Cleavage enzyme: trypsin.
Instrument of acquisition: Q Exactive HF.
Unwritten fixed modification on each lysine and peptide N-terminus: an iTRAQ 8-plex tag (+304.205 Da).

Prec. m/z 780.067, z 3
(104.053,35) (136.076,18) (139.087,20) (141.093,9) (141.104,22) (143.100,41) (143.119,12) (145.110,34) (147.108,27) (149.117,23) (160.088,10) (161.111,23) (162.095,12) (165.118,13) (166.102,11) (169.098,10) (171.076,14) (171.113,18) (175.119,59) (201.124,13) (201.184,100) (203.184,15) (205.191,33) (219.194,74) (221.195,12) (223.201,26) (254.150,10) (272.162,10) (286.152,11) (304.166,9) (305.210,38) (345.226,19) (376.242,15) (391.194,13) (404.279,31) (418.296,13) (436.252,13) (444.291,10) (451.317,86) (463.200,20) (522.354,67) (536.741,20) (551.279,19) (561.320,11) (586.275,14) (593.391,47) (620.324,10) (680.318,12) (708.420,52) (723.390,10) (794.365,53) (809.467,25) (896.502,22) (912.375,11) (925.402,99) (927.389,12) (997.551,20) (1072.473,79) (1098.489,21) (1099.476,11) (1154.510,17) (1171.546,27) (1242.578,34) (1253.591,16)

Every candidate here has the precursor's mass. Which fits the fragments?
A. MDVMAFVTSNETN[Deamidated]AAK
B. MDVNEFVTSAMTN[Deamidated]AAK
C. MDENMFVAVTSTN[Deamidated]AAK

C.

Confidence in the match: very strong
Identified fragments:
* 104.05 = imm(M)
* 143.12 = internal VA-CO
* 171.11 = internal VA
* 201.12 = internal VT
* 254.15 = internal AVT-H2O
* 272.16 = internal AVT
* 305.21 = intact tag
* 436.25 = b(1)+
* 451.32 = y(1)+
* 522.35 = y(2)+
* 551.28 = b(2)+
* 593.39 = y(3)+
* 680.32 = b(3)+
* 708.42 = y(4)+
* 794.37 = b(4)+
* 809.47 = y(5)+
* 896.50 = y(6)+
* 925.40 = b(5)+
* 997.55 = y(7)+
* 1072.47 = b(6)+
* 1154.51 = b(7)-NH3+
* 1171.55 = b(7)+
* 1242.58 = b(8)+